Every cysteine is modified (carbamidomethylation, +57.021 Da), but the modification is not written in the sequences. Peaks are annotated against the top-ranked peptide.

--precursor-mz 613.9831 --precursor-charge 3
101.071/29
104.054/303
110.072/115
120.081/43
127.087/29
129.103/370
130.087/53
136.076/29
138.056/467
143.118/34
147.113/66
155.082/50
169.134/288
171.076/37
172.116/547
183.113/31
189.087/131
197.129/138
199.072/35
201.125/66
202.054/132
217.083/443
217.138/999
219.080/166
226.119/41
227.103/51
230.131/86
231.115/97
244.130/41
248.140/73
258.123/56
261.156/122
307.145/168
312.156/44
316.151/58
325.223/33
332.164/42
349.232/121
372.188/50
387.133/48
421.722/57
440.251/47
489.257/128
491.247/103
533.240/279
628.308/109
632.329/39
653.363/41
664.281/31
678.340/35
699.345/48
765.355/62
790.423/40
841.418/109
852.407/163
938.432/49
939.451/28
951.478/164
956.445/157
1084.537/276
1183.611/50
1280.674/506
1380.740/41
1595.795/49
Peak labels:
a2	217.138
y12	1280.674
y1-H2O	129.103
imm. M	104.054
y10	1084.537
y9	956.445
y2	261.156
imm. H	110.072
y5	628.308
y8	841.418
y4	491.247
y1	147.113
SEV internal	316.151
y1-NH3	130.087
y11	1183.611
y3-H2O	372.188
y15	1595.795
y9-H2O	938.432
y6	699.345
PVKD internal	440.251
b3	332.164
y2-NH3	244.130
y12-NH3²⁺	632.329
PVK internal	325.223
Shortlist:
1. MISEVPVKDAAAHTENK: very strong, 99%
PTMs: none | Elemental formula: C78H130N22O27S | Mass error: +4.2 ppm | Backbone bonds with an ion: 12 of 16 | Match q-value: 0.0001 | Protein match: Uncharacterized protein (HMPREF9195_01592, A0AA87TG80) | Stretches of unproven order: M1-I2, E4-V5, T14-E15

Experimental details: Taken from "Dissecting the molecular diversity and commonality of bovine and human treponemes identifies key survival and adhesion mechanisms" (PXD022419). Experimental condition: organism: Treponema sp. T19; material: cell pellet. Peptides were produced with trypsin as the protease. Spectra were acquired on Q Exactive.